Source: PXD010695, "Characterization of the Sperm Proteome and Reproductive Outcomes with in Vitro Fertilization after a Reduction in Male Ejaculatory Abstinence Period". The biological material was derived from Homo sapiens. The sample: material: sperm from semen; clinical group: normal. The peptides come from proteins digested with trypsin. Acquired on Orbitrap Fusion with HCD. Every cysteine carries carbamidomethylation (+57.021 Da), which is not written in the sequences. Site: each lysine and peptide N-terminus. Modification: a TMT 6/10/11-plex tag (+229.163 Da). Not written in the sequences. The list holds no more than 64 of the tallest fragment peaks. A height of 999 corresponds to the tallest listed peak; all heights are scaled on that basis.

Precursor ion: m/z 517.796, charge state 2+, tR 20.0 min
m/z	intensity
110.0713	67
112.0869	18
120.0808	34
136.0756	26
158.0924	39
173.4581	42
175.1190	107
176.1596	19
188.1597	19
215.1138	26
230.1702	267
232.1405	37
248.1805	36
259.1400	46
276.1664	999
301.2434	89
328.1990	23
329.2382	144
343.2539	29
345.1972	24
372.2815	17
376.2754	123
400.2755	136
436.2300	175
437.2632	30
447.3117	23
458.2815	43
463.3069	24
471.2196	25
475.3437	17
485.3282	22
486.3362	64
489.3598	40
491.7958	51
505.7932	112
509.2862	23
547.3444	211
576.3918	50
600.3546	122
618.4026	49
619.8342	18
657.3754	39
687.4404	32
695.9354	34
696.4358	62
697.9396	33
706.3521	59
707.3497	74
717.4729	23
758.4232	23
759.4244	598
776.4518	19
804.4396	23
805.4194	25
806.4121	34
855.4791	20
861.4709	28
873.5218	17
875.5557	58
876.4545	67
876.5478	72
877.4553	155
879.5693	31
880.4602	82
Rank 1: VAFPDTR
Confidence: probable
Could also be: none
Chemical formula: C44[13C]4H76N11[15N]O13 | Matched intensity: 55% | Bond coverage: 5 of 6 | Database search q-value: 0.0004 | Protein's organism: Homo sapiens | Observed mass: 1033.577 Da
Matched peaks:
110.0713	67	unknown
112.0869	18	immonium R-17
120.0808	34	immonium F
136.0756	26	unknown
158.0924	39	y1-17
173.4581	42	unknown
175.1190	107	y1
176.1596	19	unknown
188.1597	19	unknown
215.1138	26	unknown
230.1702	267	tag ion
232.1405	37	unknown
248.1805	36	unknown
259.1400	46	y2-17
276.1664	999	y2
301.2434	89	a1
328.1990	23	unknown
329.2382	144	b1
343.2539	29	unknown
345.1972	24	unknown
372.2815	17	a2
376.2754	123	unknown
400.2755	136	b2
436.2300	175	unknown
437.2632	30	unknown
447.3117	23	unknown
458.2815	43	unknown
463.3069	24	unknown
471.2196	25	y4-17
475.3437	17	unknown
485.3282	22	unknown
486.3362	64	unknown
489.3598	40	unknown
491.7958	51	unknown
505.7932	112	unknown
509.2862	23	precursor-17^2
547.3444	211	b3
576.3918	50	unknown
600.3546	122	unknown
618.4026	49	unknown
619.8342	18	unknown
657.3754	39	unknown
687.4404	32	unknown
695.9354	34	unknown
696.4358	62	unknown
697.9396	33	unknown
706.3521	59	y6
707.3497	74	unknown
717.4729	23	unknown
758.4232	23	unknown
759.4244	598	b5
776.4518	19	unknown
804.4396	23	unknown
805.4194	25	unknown
806.4121	34	unknown
855.4791	20	unknown
861.4709	28	unknown
873.5218	17	unknown
875.5557	58	unknown
876.4545	67	unknown
876.5478	72	unknown
877.4553	155	unknown
879.5693	31	unknown
880.4602	82	unknown